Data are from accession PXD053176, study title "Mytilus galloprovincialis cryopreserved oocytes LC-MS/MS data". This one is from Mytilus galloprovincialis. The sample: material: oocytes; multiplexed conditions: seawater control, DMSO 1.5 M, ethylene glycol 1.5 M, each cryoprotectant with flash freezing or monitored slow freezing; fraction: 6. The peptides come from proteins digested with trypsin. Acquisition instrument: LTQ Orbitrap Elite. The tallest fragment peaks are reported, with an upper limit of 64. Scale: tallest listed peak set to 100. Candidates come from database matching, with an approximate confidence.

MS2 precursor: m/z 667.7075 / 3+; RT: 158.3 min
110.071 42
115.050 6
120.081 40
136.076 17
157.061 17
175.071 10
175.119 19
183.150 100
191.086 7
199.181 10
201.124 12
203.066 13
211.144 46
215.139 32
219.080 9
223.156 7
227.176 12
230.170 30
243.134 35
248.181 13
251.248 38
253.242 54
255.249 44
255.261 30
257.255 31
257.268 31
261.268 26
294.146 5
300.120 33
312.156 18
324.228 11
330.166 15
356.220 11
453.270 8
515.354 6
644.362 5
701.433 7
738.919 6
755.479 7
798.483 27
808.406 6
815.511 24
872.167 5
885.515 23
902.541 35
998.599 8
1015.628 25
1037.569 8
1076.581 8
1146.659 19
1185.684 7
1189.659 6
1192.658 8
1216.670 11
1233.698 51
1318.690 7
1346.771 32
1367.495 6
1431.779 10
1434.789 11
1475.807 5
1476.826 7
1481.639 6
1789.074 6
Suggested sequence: SDPLLEISMISPWK[TMT6plex]R (very high, 99%)
Elemental formula: C88[13C]4H150N21[15N]O25S | Backbone bonds with an ion: 9 of 14 | Neutral mass: 2000.101 Da
Marked peaks: {"y1": 175.119, "y4": 815.511, "y5": 902.541, "y6": 1015.628, "y7": 1146.659, "y8": 1233.698, "y9": 1346.771, "b2": 203.066, "b3": 300.120, "y2-NH3": 515.354, "y3-NH3": 701.433, "y4-NH3": 798.483, "y5-NH3": 885.515, "y6-NH3": 998.599, "y8-NH3": 1216.670, "a2": 175.071, "internal-EIS-H2O": 312.156, "internal-PLL": 324.228, "internal-EIS": 330.166, "internal-LLE": 356.220, "internal-PLLE": 453.270, "intact tag": 230.170}